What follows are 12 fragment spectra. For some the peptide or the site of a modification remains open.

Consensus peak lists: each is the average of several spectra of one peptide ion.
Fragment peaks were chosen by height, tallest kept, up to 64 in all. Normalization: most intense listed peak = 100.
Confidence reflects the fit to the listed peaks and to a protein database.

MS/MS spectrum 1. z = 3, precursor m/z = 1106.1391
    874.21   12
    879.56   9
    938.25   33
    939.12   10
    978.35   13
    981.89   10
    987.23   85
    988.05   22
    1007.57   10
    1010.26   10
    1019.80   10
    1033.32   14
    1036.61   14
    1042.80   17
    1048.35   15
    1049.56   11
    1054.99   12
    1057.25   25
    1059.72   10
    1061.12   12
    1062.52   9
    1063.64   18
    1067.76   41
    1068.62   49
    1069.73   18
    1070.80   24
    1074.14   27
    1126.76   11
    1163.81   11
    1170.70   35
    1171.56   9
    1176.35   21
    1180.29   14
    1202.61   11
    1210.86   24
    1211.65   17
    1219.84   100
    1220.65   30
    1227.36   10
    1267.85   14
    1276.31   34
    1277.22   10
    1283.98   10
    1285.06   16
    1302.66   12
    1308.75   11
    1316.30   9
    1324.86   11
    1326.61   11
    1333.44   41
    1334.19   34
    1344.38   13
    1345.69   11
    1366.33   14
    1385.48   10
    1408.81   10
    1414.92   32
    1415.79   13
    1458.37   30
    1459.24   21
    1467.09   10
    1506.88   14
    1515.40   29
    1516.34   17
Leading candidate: SSINSYNISNTYPEYMDNKS[+79.9663]FIDEYNK
Estimated confidence: 0.80
Next best: SSINSYNISNTYPEY[+79.9663]MDNKSFIDEYNK (confidence 0.10); SSINSYNISNTYPEYMDNKSFIDEY[+79.9663]NK (confidence 0.10)
The doubt is over which residue is modified.
Peak identities, taking the likeliest candidate: 874.21 y13++, 879.56 b8, 938.25 y14++ or y15-H3PO4++, 987.23 y15++, 1062.52 b10-H2O, 1068.62 y16++, 1170.70 y19-H3PO4++, 1219.84 y19++ or b21-H3PO4++, 1276.31 y20++ or b22-H3PO4++, 1326.61 b12-H2O, 1333.44 y21++ or b23-H3PO4++, 1414.92 y22++, 1458.37 y23++, 1515.40 y24++

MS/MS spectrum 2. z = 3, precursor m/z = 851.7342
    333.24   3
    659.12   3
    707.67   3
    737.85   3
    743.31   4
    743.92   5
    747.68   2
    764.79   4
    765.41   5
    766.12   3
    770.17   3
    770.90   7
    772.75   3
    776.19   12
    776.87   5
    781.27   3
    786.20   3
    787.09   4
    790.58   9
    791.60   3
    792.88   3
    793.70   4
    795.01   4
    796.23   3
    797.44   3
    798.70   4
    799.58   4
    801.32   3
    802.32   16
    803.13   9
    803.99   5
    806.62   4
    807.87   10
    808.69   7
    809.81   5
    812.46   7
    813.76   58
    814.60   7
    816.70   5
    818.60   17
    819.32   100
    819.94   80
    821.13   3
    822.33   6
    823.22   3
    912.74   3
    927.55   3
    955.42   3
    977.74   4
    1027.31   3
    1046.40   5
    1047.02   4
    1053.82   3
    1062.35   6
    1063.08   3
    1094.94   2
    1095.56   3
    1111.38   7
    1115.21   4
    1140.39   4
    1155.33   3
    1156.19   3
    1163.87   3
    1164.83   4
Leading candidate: NIHHEKVS[+79.9663]PYKVENHNVDGEK
Estimated confidence: 0.99
Peak identities: 333.24 y3, 776.19 y19+++, 807.87 y20-H2O+++, 813.76 y20+++, 819.32 p-H3PO4+++, 927.55 b8-H3PO4, 1140.39 y10

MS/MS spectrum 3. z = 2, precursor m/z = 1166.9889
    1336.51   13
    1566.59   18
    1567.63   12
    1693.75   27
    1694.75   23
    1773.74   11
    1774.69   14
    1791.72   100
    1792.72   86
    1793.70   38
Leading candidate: VTVLEPQTENS[+79.9663]EDEENYEK
Estimated confidence: 0.35
Next best: VTVLEPQTENSEDEENY[+79.9663]EK (confidence 0.20); VTVLEPQT[+79.9663]ENSEDEENYEK (confidence 0.05)
The doubt is over which residue is modified.
Peak identities, taking the likeliest candidate: 1336.51 y10, 1566.59 y12, 1567.63 y12 iso1, 1693.75 y14-H3PO4, 1773.74 y14-H2O, 1774.69 y14-NH3, 1791.72 y14, 1792.72 y14 iso1

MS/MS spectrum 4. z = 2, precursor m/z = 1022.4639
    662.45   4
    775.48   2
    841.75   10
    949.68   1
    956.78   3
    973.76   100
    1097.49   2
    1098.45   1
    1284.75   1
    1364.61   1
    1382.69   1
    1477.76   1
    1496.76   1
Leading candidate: TYS[+79.9663]HSVLNDATLLC[+57.0215]QNK
Estimated confidence: 0.40
Next best: TYSHS[+79.9663]VLNDATLLC[+57.0215]QNK (confidence 0.35); T[+79.9663]YSHSVLNDATLLC[+57.0215]QNK (confidence 0.05)
The doubt is over which residue is modified.
Peak identities, taking the likeliest candidate: 662.45 y5, 775.48 y6, 841.75 y15-H3PO4++, 973.76 p-H3PO4++, 1097.49 b9, 1098.45 b9 iso1, 1284.75 b12-H3PO4, 1364.61 b12-H2O, 1382.69 b12, 1477.76 b13-H2O

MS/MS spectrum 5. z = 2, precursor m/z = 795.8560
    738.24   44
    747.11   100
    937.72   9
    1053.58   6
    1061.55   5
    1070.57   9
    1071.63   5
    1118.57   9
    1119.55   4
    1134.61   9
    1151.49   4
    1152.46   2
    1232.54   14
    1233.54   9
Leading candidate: TASVNGS[+79.9663]EENVYLK
Estimated confidence: 0.70
Next best: TASVNGSEENVY[+79.9663]LK (confidence 0.20)
The doubt is over which residue is modified.
Peak identities, taking the likeliest candidate: 747.11 p-H3PO4++, 1061.55 y8, 1070.57 b11-H3PO4, 1071.63 b11-H3PO4 iso1, 1118.57 y9, 1119.55 y9 iso1, 1134.61 y10-H3PO4, 1151.49 b11-NH3, 1152.46 b11-NH3 iso1, 1232.54 y10

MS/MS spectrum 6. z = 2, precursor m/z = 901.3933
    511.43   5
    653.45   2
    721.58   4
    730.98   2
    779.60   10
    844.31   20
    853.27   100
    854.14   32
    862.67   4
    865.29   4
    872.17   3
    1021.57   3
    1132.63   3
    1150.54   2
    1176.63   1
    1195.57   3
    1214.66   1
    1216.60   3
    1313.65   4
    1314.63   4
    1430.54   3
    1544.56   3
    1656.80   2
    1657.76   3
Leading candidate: VFNEYET[+79.9663]NDVHNIK
Estimated confidence: 0.90
Peak identities: 511.43 y4, 653.45 b5, 721.58 y11++, 779.60 b13-H3PO4++, 865.29 b7-H3PO4, 1132.63 y9-NH3, 1214.66 y10-H3PO4

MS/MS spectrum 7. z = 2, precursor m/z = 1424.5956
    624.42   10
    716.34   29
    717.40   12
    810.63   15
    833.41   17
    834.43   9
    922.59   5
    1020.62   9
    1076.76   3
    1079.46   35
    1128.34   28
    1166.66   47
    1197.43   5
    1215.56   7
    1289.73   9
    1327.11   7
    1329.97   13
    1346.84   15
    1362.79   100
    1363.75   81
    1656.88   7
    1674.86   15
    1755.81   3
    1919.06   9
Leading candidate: [+42.0106]-MGDDDSAVNNNGSS[+79.9663]PVNNQGEHIQVK
Estimated confidence: 0.50
Next best: [+42.0106]-MGDDDSAVNNNGS[+79.9663]SPVNNQGEHIQVK (confidence 0.05)
The doubt is over which residue is modified.
Peak identities, taking the likeliest candidate: 624.42 y5, 716.34 b7-H2O, 717.40 b7-H2O iso1, 810.63 y7, 833.41 b8, 834.43 b8 iso1, 1128.34 y21-H2O++, 1166.66 y10, 1215.56 b12-NH3, 1362.79 y12, 1363.75 y12 iso1, 1656.88 y15-NH3

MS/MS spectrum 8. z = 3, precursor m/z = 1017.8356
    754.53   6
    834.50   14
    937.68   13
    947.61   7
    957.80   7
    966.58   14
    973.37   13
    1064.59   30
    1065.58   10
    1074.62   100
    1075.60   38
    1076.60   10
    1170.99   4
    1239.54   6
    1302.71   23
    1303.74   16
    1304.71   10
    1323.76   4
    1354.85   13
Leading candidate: KIS[+79.9663]QDTVIVDVNDELLDPNINNDFIK
Estimated confidence: 0.40
Next best: KISQDT[+79.9663]VIVDVNDELLDPNINNDFIK (confidence 0.20)
The doubt is over which residue is modified.
Peak identities, taking the likeliest candidate: 834.50 b7-H2O, 947.61 b8-H2O, 966.58 b9-H3PO4, 1064.59 b9, 1065.58 b9 iso1, 1074.62 y9, 1075.60 y9 iso1, 1302.71 y11, 1303.74 y11 iso1

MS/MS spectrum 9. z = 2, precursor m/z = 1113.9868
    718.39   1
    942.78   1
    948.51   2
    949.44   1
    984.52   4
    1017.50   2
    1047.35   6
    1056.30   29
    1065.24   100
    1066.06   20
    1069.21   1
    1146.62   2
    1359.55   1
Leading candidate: NLHEFIDDKS[+79.9663]TEGNDEKR
Estimated confidence: 0.55
Peak identities: 718.39 y6, 948.51 y8, 949.44 y8 iso1, 984.52 b8, 1017.50 y9-H3PO4, 1065.24 p-H3PO4++

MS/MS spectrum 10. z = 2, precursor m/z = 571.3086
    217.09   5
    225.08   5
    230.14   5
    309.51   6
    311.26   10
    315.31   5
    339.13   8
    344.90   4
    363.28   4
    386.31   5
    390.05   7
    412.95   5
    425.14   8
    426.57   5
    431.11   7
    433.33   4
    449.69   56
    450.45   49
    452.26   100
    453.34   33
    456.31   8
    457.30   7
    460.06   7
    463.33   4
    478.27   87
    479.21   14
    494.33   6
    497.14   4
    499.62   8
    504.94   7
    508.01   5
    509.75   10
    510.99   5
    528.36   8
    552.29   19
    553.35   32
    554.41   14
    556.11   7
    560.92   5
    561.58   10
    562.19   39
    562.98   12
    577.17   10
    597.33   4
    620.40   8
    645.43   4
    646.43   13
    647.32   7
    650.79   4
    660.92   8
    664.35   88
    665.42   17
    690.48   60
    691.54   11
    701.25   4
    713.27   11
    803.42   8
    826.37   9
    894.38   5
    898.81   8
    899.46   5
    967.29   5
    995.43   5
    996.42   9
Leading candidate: Q[-17.0265]NIIIVDDTK
Estimated confidence: 0.99
Peak identities: 230.14 y2-H2O, 311.26 a3, 339.13 b3, 363.28 y3, 452.26 b4, 453.34 b4 iso1, 478.27 y4, 479.21 y4 iso1, 562.19 p-H2O++, 577.17 y5, 646.43 b6-H2O, 664.35 b6, 665.42 b6 iso1, 690.48 y6, 691.54 y6 iso1, 803.42 y7, 894.38 b8, 899.46 y8-NH3, 995.43 b9

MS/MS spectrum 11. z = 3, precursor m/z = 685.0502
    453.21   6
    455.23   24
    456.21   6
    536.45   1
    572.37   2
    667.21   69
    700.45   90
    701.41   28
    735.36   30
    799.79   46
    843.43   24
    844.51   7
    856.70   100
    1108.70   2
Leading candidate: DILLEVC[+57.0215]PISNVLLNNVK
Estimated confidence: 0.90
Peak identities: 455.23 b4, 700.45 y6, 701.41 y6 iso1, 735.36 y13++, 799.79 y14++ or y7, 843.43 b7, 844.51 b7 iso1, 856.70 y15++

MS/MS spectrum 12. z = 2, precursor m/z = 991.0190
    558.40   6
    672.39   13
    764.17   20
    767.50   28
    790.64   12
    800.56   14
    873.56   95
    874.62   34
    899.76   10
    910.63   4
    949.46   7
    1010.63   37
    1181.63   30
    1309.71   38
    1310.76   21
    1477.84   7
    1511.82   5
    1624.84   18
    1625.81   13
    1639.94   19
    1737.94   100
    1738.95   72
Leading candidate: ILAQHNLT[+79.9663]PIKWELPQ
Estimated confidence: 0.90
Peak identities: 672.39 y5, 764.17 b13-H3PO4++, 790.64 b7, 800.56 y6, 873.56 b8-H3PO4, 874.62 b8-H3PO4 iso1, 1010.63 y8, 1181.63 b10, 1309.71 b11, 1310.76 b11 iso1, 1477.84 b12-H2O, 1624.84 b13, 1625.81 b13 iso1, 1639.94 b14-H3PO4, 1737.94 b14, 1738.95 b14 iso1

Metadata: Sample species: Plasmodium falciparum. Fragmentation type: CID. Fragment masses are of low resolution, good to about 0.5 m/z.